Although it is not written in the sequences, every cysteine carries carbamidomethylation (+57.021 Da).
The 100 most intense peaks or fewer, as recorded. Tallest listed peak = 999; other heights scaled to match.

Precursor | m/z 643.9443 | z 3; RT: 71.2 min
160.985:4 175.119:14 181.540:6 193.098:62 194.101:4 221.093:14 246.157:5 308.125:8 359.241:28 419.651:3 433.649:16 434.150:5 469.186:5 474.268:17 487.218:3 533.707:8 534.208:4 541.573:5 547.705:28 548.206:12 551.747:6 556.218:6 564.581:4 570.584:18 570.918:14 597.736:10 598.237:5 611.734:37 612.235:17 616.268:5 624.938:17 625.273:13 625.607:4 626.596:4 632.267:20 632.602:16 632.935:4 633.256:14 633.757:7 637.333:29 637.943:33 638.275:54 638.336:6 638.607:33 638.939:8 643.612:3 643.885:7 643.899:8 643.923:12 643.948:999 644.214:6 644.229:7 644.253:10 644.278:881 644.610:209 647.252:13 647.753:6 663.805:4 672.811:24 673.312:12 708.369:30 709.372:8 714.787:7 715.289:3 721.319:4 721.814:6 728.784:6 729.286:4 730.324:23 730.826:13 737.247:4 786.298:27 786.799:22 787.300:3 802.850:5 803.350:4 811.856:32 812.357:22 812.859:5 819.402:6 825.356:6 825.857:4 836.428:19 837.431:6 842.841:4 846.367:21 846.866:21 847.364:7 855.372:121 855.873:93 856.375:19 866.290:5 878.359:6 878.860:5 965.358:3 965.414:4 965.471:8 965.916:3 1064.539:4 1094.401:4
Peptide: GYSYDLEVEQAYDLAR + a calcium ion in place of two protons (+37.947 Da) (site open)
Confidence: 0.90
Source protein: Proteasome subunit beta type-5 (PSMB5, P28074); Residues: 201-216; Organism: Homo sapiens; Measured neutral mass: 1928.811 Da
Peaks accounted for: 175.119: y1+; 193.098: a2+; 194.101: a2+ isotope; 221.093: b2+; 246.157: y2+; 308.125: b3+; 359.241: y3+; 474.268: y4+; 541.573: y13+++; 570.584: y14+++; 570.918: y14+++ isotope; 616.268: y10++; 624.938: y15+++; 625.273: y15+++ isotope; 625.607: y15+++ 2nd isotope; 637.333: y5+; 637.943: parent-H2O+++; 638.275: parent-NH3+++; 638.336: y5+ isotope; 638.607: parent-NH3+++ isotope; 638.939: parent-NH3+++ 2nd isotope; 643.948: parent+++; 663.805: y11-H2O++; 672.811: y11++; 673.312: y11++ isotope; 708.369: y6+; 709.372: y6+ isotope; 721.319: y12-H2O++; 721.814: y12-NH3++; 730.324: y12++; 730.826: y12++ isotope; 802.850: y13-H2O++; 803.350: y13-H2O++ isotope; 811.856: y13++; 812.357: y13++ isotope; 812.859: y13++ 2nd isotope; 819.402: y7-NH3+; 836.428: y7+; 837.431: y7+ isotope; 846.367: y14-H2O++; 846.866: y14-H2O++ isotope; 847.364: y14-H2O++ 2nd isotope; 855.372: y14++; 855.873: y14++ isotope; 856.375: y14++ 2nd isotope; 866.290: b7+; 965.358: b8+; 965.414: parent++; 965.471: y8+; 965.916: parent++ isotope; 1064.539: y9+; 1094.401: b9+

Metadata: The sample comes from Homo sapiens. Sample conditions: treatment: in situ SDA crosslinking with UV; fraction: SEC fraction 10. The proteins underwent trypsin digestion. The instrument was Orbitrap Eclipse.